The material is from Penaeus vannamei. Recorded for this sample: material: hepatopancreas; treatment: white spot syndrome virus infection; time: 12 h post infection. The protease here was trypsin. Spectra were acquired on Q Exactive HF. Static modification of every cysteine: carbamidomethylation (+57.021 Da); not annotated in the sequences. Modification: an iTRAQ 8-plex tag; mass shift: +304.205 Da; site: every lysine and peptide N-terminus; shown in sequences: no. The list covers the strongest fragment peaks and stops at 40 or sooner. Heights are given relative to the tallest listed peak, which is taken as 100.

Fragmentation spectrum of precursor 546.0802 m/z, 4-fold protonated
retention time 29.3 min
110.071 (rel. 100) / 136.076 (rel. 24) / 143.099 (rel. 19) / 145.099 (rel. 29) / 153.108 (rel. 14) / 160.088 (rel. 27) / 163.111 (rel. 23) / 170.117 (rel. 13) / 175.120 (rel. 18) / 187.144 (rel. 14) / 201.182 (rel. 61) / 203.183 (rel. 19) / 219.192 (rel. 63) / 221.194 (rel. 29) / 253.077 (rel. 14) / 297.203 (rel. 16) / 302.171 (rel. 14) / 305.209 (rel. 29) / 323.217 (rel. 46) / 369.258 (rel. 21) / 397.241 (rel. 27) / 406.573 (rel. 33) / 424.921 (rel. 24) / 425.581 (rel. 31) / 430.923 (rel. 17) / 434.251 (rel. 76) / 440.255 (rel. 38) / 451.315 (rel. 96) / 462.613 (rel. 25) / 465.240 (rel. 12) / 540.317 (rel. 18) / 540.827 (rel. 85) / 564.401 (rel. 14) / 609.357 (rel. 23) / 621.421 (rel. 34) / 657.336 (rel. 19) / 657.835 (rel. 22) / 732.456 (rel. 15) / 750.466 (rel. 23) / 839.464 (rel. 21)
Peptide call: KVEDHTLEGLK - 0.99
PTMs: only the fixed ones
Error: -0.7 ppm
Explained intensity: 39%
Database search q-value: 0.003
Cleavage: one end was not made by the enzyme
Residues whose order the peaks leave open: V2-D4
Peak assignments: {"imm H": 110.071, "b1++": 369.258, "b5+++": 406.573, "b6+++": 440.255, "y1": 451.315, "b4++": 540.827, "y2": 564.401, "b5++": 609.357, "y3": 621.421, "y4-H2O": 732.456, "y4": 750.466}